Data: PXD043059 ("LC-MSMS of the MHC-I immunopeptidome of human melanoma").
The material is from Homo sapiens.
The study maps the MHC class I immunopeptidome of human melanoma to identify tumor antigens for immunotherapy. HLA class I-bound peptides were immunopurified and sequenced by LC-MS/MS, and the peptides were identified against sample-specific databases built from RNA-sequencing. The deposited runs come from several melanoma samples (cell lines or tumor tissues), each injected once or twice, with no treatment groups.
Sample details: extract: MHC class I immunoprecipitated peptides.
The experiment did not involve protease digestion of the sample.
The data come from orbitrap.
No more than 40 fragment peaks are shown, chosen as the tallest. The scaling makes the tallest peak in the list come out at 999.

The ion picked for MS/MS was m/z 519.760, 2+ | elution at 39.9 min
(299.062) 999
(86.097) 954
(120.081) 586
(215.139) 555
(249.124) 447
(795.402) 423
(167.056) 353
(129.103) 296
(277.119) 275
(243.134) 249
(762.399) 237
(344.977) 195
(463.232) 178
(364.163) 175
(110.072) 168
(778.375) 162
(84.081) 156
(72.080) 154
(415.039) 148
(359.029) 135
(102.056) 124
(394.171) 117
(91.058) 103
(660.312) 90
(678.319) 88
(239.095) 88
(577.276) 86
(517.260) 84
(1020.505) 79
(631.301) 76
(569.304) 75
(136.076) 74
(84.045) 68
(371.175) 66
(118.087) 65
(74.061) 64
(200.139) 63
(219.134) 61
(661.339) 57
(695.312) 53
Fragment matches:
immonium T 74.061
immonium E-18 84.045
immonium K-17 84.081
immonium L/I 86.097
immonium E 102.056
immonium F 120.081
a2 249.124
b2 277.119
y6 661.339
y7 762.399
Top candidate: FETSAKENI [fairly high, 85%]
Modifications: none
Calculated monoisotopic mass: 1037.5029 Da
Bonds covered: 2 of 8
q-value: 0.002
Taxon: Homo sapiens
Residues whose order the peaks leave open: F1-E2, S4-I9